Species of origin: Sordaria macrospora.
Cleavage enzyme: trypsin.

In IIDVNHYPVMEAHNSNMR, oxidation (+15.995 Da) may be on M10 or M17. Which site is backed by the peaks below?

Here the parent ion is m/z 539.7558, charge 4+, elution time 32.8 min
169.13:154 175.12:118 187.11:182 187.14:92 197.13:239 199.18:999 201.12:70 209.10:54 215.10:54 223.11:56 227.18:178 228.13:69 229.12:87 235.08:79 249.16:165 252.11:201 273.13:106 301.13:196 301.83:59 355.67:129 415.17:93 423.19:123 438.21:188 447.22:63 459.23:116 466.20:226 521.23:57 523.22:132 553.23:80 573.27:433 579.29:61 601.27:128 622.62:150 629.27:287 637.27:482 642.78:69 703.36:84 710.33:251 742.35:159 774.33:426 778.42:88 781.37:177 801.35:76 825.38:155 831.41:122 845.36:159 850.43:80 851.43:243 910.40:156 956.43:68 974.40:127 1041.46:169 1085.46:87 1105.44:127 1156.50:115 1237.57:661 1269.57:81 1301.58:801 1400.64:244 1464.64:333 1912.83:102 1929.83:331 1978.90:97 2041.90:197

It sits on M17: IIDVNHYPVMEAHNSNM[Oxidation]R. The assignment to M17 agrees with y(5)+ at 637.27, y(6)+ at 774.33 and y(7)+ at 845.36, while the assignment to M10 does not.

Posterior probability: 99%
Labelled peaks: 175.12 y(1)+; 523.22 y(4)+; 637.27 y(5)+; 774.33 y(6)+; 845.36 y(7)+; 423.19 y(7)++; 974.40 y(8)+; 1105.44 y(9)+; 553.23 y(9)++; 1301.58 y(11)+; 1464.64 y(12)+; 801.35 y(13)++; 1929.83 y(16)+; 227.18 b(2)+; 459.23 y(4)-CH4SO+; 573.27 y(5)-CH4SO+; 710.33 y(6)-CH4SO+; 781.37 y(7)-CH4SO+; 910.40 y(8)-CH4SO+; 521.23 y(9)-CH4SO++; 1237.57 y(11)-CH4SO+; 642.78 y(11)-NH3++; 1400.64 y(12)-CH4SO+; 1912.83 y(16)-NH3+; 956.43 y(16)-H2O++; 1978.90 y(17)-CH4SO+; 199.18 a(2)+; 169.13 internal-PV-CO; 187.11 internal-DV-CO; 197.13 internal-PV; 201.12 internal-ID-CO; 209.10 internal-AH; 215.10 internal-DV; 229.12 internal-ID; 252.11 internal-NH; 273.13 internal-HY-CO; 301.13 internal-HY; 415.17 internal-NHY; 466.20 internal-DVNH